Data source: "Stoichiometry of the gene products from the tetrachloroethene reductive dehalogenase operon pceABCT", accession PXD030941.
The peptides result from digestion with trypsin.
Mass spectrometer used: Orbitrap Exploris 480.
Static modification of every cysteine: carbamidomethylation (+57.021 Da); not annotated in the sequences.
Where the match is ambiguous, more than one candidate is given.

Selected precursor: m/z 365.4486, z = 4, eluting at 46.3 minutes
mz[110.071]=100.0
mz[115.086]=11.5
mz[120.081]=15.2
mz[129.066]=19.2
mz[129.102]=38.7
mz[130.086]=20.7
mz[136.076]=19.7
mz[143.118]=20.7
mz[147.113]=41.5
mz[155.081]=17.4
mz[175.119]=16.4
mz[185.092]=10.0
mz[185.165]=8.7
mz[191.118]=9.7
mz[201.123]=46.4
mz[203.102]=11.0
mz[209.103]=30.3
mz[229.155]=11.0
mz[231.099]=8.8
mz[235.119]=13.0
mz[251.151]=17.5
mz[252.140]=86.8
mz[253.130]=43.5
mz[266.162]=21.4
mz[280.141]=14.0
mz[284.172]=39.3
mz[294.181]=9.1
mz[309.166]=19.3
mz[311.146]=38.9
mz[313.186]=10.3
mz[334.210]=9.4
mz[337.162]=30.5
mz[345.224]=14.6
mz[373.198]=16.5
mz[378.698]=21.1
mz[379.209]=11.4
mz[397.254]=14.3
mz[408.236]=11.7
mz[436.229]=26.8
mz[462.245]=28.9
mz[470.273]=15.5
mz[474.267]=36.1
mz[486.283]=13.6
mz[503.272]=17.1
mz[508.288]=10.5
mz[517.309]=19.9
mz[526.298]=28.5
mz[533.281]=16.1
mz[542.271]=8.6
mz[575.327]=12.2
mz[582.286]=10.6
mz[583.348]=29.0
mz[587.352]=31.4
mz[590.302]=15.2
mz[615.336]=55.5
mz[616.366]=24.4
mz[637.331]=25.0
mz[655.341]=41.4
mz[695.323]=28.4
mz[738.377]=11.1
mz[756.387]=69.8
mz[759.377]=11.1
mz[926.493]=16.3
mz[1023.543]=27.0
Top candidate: GAAHVPGITEEIHK
Certainty: confident, 99%
Theoretical neutral mass: 1457.7627 Da
Share of listed intensity explained: 46%
Backbone bonds with an ion: 11 of 13
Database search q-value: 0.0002
Observed mass: 1457.765 Da
Residues whose order the peaks leave open: G1-A2, A3-H4
Assigned peaks:
mz[110.071]=100.0 immonium H
mz[115.086]=11.5 ?
mz[120.081]=15.2 ?
mz[129.066]=19.2 b(2)+
mz[129.102]=38.7 y(1)-H2O+
mz[130.086]=20.7 y(1)-NH3+
mz[136.076]=19.7 ?
mz[143.118]=20.7 ?
mz[147.113]=41.5 y(1)+
mz[155.081]=17.4 ?
mz[175.119]=16.4 ?
mz[185.092]=10.0 ?
mz[185.165]=8.7 ?
mz[191.118]=9.7 ?
mz[201.123]=46.4 ?
mz[203.102]=11.0 ?
mz[209.103]=30.3 ?
mz[229.155]=11.0 ?
mz[231.099]=8.8 ?
mz[235.119]=13.0 ?
mz[251.151]=17.5 ?
mz[252.140]=86.8 ?
mz[253.130]=43.5 ?
mz[266.162]=21.4 y(2)-H2O+
mz[280.141]=14.0 int. AAH
mz[284.172]=39.3 y(2)+
mz[294.181]=9.1 ?
mz[309.166]=19.3 a(4)+
mz[311.146]=38.9 ?
mz[313.186]=10.3 ?
mz[334.210]=9.4 ?
mz[337.162]=30.5 b(4)+
mz[345.224]=14.6 ?
mz[373.198]=16.5 ?
mz[378.698]=21.1 y(6)++
mz[379.209]=11.4 int. AAHV
mz[397.254]=14.3 y(3)+
mz[408.236]=11.7 a(5)+
mz[436.229]=26.8 b(5)+
mz[462.245]=28.9 ?
mz[470.273]=15.5 ?
mz[474.267]=36.1 ?
mz[486.283]=13.6 ?
mz[503.272]=17.1 y(9)-H2O++
mz[508.288]=10.5 y(4)-H2O+
mz[517.309]=19.9 ?
mz[526.298]=28.5 y(4)+
mz[533.281]=16.1 b(6)+
mz[542.271]=8.6 ?
mz[575.327]=12.2 ?
mz[582.286]=10.6 ?
mz[583.348]=29.0 ?
mz[587.352]=31.4 ?
mz[590.302]=15.2 b(7)+
mz[615.336]=55.5 ?
mz[616.366]=24.4 ?
mz[637.331]=25.0 y(5)-H2O+
mz[655.341]=41.4 y(5)+
mz[695.323]=28.4 ?
mz[738.377]=11.1 y(6)-H2O+
mz[756.387]=69.8 y(6)+
mz[759.377]=11.1 ?
mz[926.493]=16.3 y(8)+
mz[1023.543]=27.0 y(9)+